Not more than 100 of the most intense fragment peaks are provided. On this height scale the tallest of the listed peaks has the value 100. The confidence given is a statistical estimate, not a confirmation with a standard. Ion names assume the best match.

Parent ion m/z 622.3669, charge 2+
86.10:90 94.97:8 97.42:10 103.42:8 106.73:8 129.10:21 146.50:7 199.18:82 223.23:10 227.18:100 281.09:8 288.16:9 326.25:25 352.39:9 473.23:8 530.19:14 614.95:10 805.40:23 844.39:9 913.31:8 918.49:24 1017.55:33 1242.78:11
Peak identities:
227.18 → b2+
86.10 → Imm-L/I
199.18 → a2+
1017.55 → y10+
326.25 → b3+
918.49 → y9+
805.40 → y8+
129.10 → y1-H2O+
Possible sequences:
* IIVIEGTDKAGK, 90%
Modifications: none
Monoisotopic mass: 1242.7184 Da
Explained intensity: 75%
Protein match: Probable thymidylate kinase (tmk, A0A060HPK4)
Neutral mass: 1242.719 Da
Residues whose order the peaks leave open: E5-K12

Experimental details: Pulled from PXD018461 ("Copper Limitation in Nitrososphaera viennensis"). The sample is from Nitrososphaera viennensis EN76. Digestion enzyme: trypsin. The peptides were measured on Q Exactive Plus. Peaks come from MaxQuant's processed lists, in which most multiply charged fragments are given as 1+.